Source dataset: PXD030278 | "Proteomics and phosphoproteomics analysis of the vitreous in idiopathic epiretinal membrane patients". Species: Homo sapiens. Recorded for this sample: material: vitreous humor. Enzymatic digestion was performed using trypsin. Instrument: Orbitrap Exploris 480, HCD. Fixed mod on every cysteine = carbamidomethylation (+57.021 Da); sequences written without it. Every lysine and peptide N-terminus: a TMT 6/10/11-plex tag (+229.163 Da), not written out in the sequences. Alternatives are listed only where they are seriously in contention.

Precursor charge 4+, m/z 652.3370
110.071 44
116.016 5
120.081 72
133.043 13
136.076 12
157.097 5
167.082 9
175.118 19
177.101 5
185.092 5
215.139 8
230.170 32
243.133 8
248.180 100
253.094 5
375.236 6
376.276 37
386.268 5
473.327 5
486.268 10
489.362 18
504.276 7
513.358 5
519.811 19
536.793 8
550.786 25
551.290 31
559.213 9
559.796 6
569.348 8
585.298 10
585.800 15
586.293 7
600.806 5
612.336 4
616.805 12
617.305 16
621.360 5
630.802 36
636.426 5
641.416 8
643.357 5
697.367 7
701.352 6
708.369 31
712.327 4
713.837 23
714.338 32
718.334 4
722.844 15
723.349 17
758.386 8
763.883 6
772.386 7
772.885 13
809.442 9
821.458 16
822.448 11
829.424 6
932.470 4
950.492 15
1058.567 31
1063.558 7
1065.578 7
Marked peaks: 175.118 is y1, 375.236 is y3, 504.276 is y4, 708.369 is y6, 821.458 is y7, 950.492 is y8, 1063.558 is y9, 386.268 is b1, 486.268 is b6++, 550.786 is b7++, 630.802 is b8++, 722.844 is b10++, 772.386 is b11++, 932.470 is y8-H2O, 713.837 is b10-H2O++, 714.338 is b10-NH3++, 110.071 is immonium H, 120.081 is immonium F, 133.043 is immonium C(cam), 230.170 is cleaved tag, 551.290 is b7++ isotope, 723.349 is b10++ isotope
Leading candidate: RHEFTAECPSVLELGFETVR
Est. probability: 99%
PTMs: only the fixed ones | Formula: C112[13C]4H181N30[15N]O35S | Calculated monoisotopic mass: 2605.3162 Da | Error: +1.0 ppm | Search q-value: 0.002 | Taxon: Homo sapiens